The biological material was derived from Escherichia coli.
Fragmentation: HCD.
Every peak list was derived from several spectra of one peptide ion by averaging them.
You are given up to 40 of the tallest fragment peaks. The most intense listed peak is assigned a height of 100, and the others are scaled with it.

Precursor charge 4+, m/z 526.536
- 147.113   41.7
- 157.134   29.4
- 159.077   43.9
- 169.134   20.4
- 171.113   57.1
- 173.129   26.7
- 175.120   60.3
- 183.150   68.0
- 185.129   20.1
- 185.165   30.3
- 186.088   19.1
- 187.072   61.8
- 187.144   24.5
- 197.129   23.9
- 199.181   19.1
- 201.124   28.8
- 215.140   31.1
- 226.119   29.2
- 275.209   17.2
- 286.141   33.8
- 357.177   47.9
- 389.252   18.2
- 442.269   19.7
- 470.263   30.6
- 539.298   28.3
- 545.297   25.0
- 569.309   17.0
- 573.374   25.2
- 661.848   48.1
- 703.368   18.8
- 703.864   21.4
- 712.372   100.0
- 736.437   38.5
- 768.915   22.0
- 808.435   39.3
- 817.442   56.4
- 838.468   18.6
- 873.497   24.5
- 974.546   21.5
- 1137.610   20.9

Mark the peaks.
  147.11 y1 +K
  275.21 y2 +K
  389.25 y3 +N
  573.37 y5 +AL
  736.44 y6 +Y
  873.50 y7 +H
  974.55 y8 +T
  1137.61 y9 +Y
  569.31 y9++
  661.85 y11++ +GQ
  712.37 y12++ +T
  768.92 y13++ +L
  817.44 y14++ +P
  545.30 y14+++
  171.11 b2 +GI
  286.14 b3 +D
  357.18 b4 +A
  470.26 b5 +L
  838.47 b9
  703.37 y12-H2O++
  703.86 y12-NH3++
  808.44 y14-H2O++
  442.27 a5
  157.13 int(AL-CO)
  159.08 int(TG)
  185.13 int(AL)
  186.09 int(GQ)
  187.07 int(DA)
  187.14 int(LT-CO)
  197.13 int(LT-H2O)
  215.14 int(LT)

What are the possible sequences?
GIDALPLTGQYTHYALNKK
Confidence in the match: secure, 99%